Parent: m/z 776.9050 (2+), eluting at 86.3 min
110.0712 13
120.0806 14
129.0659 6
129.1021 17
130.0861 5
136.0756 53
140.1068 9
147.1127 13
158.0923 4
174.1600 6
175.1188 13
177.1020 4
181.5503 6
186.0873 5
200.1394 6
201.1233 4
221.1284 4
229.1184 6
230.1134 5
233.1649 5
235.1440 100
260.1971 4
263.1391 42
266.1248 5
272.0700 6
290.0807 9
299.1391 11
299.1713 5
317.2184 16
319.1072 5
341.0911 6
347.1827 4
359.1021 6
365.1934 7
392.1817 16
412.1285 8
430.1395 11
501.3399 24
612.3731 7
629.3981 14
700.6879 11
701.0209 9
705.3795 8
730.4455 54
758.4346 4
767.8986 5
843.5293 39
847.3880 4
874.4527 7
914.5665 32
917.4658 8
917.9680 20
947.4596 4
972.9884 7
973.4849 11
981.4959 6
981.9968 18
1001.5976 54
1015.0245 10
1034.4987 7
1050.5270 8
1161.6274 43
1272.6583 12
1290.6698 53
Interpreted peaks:
147.11	y1 +K
260.20	y2 +L
317.22	y3 +G
501.34	y4 +K(prop)
629.40	y5 +Q
730.45	y6 +T
843.53	y7 +L
914.57	y8 +A
1001.60	y9 +S
1161.63	y10 +C(cam)
1290.67	y11 +E
263.14	b2 +YV
392.18	b3 +E
129.10	y1-18
130.09	y1-17
612.37	y5-17
1272.66	y11-18
235.14	a2
767.90	parent-18(2+)
201.12	internal VE-28
229.12	internal VE
230.11	internal TQ
272.07	internal EC(cam)-18
290.08	internal EC(cam)
319.11	internal C(cam)SA
136.08	Y immonium
Sequences that fit:
  YVEC(cam)SALTQK(prop)GLK, 0.90
Modifications: carbamidomethylation on C4 and propionylation on K10; Calculated mass: 1551.7967 Da; Cleavages seen: 11 of 12; Observed mass: 1551.795 Da; Residues the ladder does not order: Y1-V2

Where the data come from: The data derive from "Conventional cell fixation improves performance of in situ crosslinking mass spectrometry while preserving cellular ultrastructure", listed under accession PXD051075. Organisms in this study: Escherichia coli and Homo sapiens. Conditions of this sample: strain: A549; material: cells; treatment: no fixation; dose: 1 mM labeling reagent; time: 30 min labeling; medium: Ham's F-12K with 10% FBS. The digest was prepared with trypsin. Spectra from Orbitrap Eclipse, fragmentation method HCD.